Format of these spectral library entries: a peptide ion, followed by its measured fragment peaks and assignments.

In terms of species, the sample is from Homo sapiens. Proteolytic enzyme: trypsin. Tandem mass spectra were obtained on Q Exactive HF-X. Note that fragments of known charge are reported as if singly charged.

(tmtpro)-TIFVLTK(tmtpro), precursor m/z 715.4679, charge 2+
110.072	44	?
120.081	28	F immonium
136.076	38	?
154.159	42	?
175.119	19	?
230.171	51	?
232.177	9	?
233.180	19	?
288.203	11	?
305.214	39	tag ion
323.225	23	?
362.236	17	?
378.267	13	a1
388.288	13	?
406.263	74	b1
434.258	9	?
451.321	89	y1
491.352	12	a2
501.336	12	b2-H2O
505.294	8	?
519.347	61	b2
552.369	54	y2
564.406	19	?
604.363	26	?
638.420	19	a3
665.453	60	y3
666.416	100	b3
717.448	37	?
737.489	16	a4
764.524	20	y4
765.485	92	b4
878.569	46	b5
880.512	20	?
911.591	29	y5
979.624	10	b6
1024.675	10	y6
1248.638	9	?
1268.794	54	?
1273.808	70	?
1429.931	61	prec
Assignment confidence: 0.99